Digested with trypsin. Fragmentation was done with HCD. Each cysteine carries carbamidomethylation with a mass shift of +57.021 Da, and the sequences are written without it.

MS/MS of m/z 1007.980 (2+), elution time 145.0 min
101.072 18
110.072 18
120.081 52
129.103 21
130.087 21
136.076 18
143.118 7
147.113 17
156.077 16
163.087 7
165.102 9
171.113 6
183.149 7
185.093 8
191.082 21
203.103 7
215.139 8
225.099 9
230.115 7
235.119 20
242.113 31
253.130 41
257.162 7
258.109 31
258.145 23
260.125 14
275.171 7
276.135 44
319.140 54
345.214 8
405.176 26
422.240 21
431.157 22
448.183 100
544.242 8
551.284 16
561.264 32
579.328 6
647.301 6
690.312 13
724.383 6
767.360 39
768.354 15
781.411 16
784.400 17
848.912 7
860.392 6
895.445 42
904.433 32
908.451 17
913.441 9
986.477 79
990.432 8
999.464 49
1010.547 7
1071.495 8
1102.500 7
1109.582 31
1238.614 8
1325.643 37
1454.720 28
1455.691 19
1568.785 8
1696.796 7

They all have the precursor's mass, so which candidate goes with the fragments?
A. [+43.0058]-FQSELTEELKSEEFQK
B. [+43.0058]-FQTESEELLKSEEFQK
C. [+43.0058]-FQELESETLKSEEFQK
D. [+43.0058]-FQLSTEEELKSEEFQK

Choose C, [+43.0058]-FQELESETLKSEEFQK.

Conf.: 99%
Annotation: 101.072 [imm(Q)]; 120.081 [imm(F)]; 129.103 [y1-H2O]; 130.087 [y1-NH3]; 147.113 [y1]; 163.087 [a1]; 191.082 [b1]; 215.139 [int TL]; 230.115 [int QE-CO]; 257.162 [y2-H2O]; 258.109 [int QE]; 258.145 [y2-NH3]; 275.171 [y2]; 276.135 [int FQ]; 319.140 [b2]; 405.176 [int EFQ]; 422.240 [y3]; 431.157 [b3-NH3]; 448.183 [b3]; 544.242 [b4-NH3]; 551.284 [y4]; 561.264 [b4]; 690.312 [b5]; 767.360 [y6]; 784.400 [y13++]; 848.912 [y14++]; 895.445 [y7]; 904.433 [y15-NH3++]; 999.464 [parent-NH3++]; 1102.500 [b9-H2O]; 1109.582 [y9]; 1238.614 [y10]; 1325.643 [y11]; 1454.720 [y12]; 1696.796 [y14]